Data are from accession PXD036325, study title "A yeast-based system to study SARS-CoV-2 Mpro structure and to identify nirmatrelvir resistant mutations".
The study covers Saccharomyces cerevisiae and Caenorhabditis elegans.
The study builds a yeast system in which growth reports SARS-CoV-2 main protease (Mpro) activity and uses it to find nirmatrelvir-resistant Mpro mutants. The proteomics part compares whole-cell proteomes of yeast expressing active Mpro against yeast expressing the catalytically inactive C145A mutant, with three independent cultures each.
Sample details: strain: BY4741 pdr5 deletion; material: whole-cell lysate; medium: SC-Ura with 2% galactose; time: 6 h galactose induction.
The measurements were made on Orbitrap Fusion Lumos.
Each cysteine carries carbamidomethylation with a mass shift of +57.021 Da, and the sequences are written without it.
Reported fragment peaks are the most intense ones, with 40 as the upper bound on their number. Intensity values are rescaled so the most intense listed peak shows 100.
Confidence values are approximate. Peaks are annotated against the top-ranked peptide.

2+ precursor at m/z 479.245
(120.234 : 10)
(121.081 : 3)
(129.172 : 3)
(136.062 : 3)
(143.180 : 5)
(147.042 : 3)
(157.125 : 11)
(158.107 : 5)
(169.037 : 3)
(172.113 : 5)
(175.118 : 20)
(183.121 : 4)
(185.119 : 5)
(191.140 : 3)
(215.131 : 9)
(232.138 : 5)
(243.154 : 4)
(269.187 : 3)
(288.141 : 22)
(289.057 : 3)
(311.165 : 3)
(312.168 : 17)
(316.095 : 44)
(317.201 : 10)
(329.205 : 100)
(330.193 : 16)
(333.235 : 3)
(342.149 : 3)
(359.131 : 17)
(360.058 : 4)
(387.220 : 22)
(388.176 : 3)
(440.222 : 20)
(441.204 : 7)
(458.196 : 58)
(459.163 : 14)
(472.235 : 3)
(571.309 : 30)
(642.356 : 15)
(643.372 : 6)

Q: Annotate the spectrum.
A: y5 at 571.31 | a3 at 288.14 | y1 at 175.12 | y4-H2O at 440.22 | y3-NH3 at 312.17 | y6 at 642.36 | y4-NH3 at 441.20 | y2 at 232.14

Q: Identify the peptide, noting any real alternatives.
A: (pyro)-QGFAIEPGR, 99%

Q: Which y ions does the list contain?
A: y1, y2, y5 and y6.

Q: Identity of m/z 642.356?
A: It is y6 at m/z 642.356: the last 6 residues (AIEPGR), charge 1+.